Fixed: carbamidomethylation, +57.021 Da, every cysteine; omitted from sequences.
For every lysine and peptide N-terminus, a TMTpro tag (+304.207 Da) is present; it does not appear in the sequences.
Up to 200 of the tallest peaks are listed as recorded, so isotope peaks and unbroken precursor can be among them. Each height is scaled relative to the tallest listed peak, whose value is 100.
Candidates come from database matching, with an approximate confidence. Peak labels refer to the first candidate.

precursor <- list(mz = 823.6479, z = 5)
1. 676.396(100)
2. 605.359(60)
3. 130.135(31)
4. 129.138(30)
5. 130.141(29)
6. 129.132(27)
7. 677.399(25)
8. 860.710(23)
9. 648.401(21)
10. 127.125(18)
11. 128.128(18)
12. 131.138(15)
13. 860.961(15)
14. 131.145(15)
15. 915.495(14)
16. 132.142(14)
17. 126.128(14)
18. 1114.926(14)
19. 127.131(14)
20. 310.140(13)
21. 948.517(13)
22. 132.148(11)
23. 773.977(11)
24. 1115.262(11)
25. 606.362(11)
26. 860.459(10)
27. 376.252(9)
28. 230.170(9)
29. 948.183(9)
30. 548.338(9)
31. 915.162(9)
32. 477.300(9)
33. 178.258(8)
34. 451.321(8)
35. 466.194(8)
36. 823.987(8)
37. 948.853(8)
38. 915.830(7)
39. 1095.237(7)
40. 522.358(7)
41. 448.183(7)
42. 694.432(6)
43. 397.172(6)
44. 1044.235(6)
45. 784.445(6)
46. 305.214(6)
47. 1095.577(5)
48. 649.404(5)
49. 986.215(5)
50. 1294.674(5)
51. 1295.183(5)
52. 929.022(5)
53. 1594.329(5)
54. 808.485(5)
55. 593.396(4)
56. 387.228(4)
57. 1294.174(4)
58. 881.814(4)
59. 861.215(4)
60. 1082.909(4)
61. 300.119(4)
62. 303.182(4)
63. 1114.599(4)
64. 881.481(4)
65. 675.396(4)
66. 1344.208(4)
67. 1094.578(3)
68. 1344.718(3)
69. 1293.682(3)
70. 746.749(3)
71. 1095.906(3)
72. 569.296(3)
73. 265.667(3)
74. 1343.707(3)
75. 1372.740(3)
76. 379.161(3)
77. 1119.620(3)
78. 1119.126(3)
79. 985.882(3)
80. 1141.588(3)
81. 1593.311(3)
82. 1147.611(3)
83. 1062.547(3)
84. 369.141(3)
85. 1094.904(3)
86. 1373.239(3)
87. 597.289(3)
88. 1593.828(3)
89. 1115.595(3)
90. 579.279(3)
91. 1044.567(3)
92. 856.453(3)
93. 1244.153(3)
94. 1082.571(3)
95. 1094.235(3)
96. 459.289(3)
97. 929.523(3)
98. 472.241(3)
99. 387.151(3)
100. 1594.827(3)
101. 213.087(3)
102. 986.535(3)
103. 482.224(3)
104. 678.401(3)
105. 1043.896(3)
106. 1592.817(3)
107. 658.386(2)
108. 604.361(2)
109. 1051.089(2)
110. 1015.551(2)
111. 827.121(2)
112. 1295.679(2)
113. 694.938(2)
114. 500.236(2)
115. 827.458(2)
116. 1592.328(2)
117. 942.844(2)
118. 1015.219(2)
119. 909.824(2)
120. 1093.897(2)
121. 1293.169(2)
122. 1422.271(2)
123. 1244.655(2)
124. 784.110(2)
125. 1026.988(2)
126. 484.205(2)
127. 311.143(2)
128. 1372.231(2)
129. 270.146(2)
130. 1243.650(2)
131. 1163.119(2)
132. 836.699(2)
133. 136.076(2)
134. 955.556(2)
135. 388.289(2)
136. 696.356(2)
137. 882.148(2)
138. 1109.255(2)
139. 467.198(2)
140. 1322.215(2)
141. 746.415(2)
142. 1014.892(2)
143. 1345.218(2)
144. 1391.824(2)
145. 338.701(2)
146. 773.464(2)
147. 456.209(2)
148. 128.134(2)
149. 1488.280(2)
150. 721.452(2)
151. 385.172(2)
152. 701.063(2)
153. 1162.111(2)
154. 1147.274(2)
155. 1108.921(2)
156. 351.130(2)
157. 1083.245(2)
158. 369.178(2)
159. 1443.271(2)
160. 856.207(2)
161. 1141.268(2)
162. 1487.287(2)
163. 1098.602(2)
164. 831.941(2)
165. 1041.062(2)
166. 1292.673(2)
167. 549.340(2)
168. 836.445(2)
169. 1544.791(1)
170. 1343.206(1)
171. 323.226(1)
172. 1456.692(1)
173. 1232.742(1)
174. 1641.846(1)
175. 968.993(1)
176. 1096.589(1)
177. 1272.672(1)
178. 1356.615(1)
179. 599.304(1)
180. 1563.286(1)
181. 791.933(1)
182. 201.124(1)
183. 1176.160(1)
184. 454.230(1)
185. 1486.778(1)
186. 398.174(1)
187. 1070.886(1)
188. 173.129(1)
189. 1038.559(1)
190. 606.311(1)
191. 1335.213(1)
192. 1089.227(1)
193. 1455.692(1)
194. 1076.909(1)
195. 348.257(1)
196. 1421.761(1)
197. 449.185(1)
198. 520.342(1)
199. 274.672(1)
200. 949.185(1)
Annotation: y1 +K (451.32); y2 +A (522.36); y3 +A (593.40); y4 +Q (721.45); y5 +S (808.49); y6 +F (955.56); y7^2+ +K (694.43); y11^2+ (929.02); y14^2+ +HSR (1119.13); y14^3+ (746.42); y15^3+ +L (784.11); y16^3+ +E (827.12); y17^3+ +Y (881.48); y18^2+ +T (1372.23); y18^3+ (915.16); y19^2+ +V (1421.76); y19^3+ (948.18); y20^3+ +L (985.88); y21^3+ +S (1014.89); y22^3+ +S (1043.90); y24^3+ +PD (1114.60); b1 +A (376.25); b2 +T (477.30); b3 +A (548.34); b4 +G (605.36); b5 +A (676.40); b11 (1272.67); b2-H2O (459.29); b5-H2O (658.39); b10-H2O (1141.59); a1 (348.26); a3 (520.34); a5 (648.40); int(SL-CO) (173.13); int(SL) (201.12); int(PD) (213.09); int(PDS) (300.12); int(PPD) (310.14); int(PDSS) (387.15); int(PPDS) (397.17); int(PPDSS) (484.21); int(PDSSL) (500.24); int(PPDSSL) (597.29); int(PDSSLV) (599.30); immonium Y (136.08); tag ion (305.21); reporter ion (126.13); reporter ion (127.13); reporter ion (127.13); reporter ion (128.13); reporter ion (128.13); reporter ion (129.13); reporter ion (129.14); reporter ion (130.14); reporter ion (130.14); reporter ion (131.14); reporter ion (131.15); reporter ion (132.14); reporter ion (132.15); int(PPD) isotope (311.14); int(PPDS) isotope (398.17); b3 isotope (549.34); b4 isotope (606.36); a5 isotope (649.40); b5 isotope (677.40); b5 2nd isotope (678.40); y7^2+ isotope (694.94); y14^3+ isotope (746.75); y15^3+ isotope (784.45); y16^3+ isotope (827.46); y17^3+ isotope (881.81); y17^3+ 2nd isotope (882.15); y18^3+ isotope (915.50); y18^3+ 2nd isotope (915.83); y11^2+ isotope (929.52); y19^3+ isotope (948.52); y19^3+ 2nd isotope (948.85); y19^3+ 3rd isotope (949.19); y20^3+ isotope (986.22); y21^3+ isotope (1015.22); y21^3+ 2nd isotope (1015.55); y22^3+ isotope (1044.24); y22^3+ 2nd isotope (1044.57); y24^3+ isotope (1114.93); y24^3+ 2nd isotope (1115.26); y24^3+ 3rd isotope (1115.60); y14^2+ isotope (1119.62); y18^2+ isotope (1372.74); y18^2+ 2nd isotope (1373.24); y19^2+ isotope (1422.27)
Top hit: ATAGAPPDSSLVTYELHSRPEQDKFSQAAK
Est. probability: 0.99
Mods: only the fixed ones
Molecular formula: C163[13C]21H292N42[15N]6O57
Precursor error: +1.9 ppm
Backbone bonds with an ion: 23 of 29
From protein: Dynactin subunit 2 (Dctn2, Q99KJ8)
Protein positions: 195-224
Precursor neutral mass: 4113.203 Da
Residues whose order the peaks leave open: P7-D8, H17-R19, P20-D23

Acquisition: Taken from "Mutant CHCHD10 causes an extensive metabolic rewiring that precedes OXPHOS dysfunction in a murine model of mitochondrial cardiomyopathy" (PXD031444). Sample from Mus musculus. Experimental condition: material: heart. Protease used: trypsin. Instrument and fragmentation method: Orbitrap Fusion Lumos, HCD.